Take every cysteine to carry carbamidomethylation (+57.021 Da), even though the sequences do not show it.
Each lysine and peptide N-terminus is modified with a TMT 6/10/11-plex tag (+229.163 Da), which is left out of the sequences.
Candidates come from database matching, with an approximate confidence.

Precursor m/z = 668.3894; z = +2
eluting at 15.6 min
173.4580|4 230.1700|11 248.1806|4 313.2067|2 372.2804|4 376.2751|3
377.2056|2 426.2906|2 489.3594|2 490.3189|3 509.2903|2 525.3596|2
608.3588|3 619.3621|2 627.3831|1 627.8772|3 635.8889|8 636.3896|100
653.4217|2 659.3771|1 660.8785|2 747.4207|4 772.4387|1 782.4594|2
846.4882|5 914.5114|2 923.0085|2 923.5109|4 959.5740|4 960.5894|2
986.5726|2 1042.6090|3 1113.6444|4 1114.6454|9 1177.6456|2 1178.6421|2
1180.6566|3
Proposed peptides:
* M[Oxidation]IVQENK: fairly high, 90%
Formula: C52[13C]8H104N12[15N]2O17S
Calculated mass: 1334.7634 Da
Precursor error: +0.7 ppm
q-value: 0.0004
Source protein: Armadillo repeat-containing protein 6 (ARMC6, Q6NXE6)
Species: Homo sapiens
Precursor neutral mass: 1334.764 Da
Interpreted peaks: 636.39 = prec-CH4SO++, 230.17 = intact tag, 846.49 = y5, 747.42 = y4, 959.57 = y6, 376.28 = y1, 490.32 = y2, 619.36 = y3, 426.29 = b2-CH4SO, 377.21 = b1, 782.46 = b5-CH4SO, 525.36 = b3-CH4SO, 653.42 = b4-CH4SO

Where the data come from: Source species: Homo sapiens. Sample details: material: sperm from semen; clinical group: normal. Cleaved with trypsin. The measurements used Orbitrap Fusion as the mass spectrometer and HCD for fragmentation.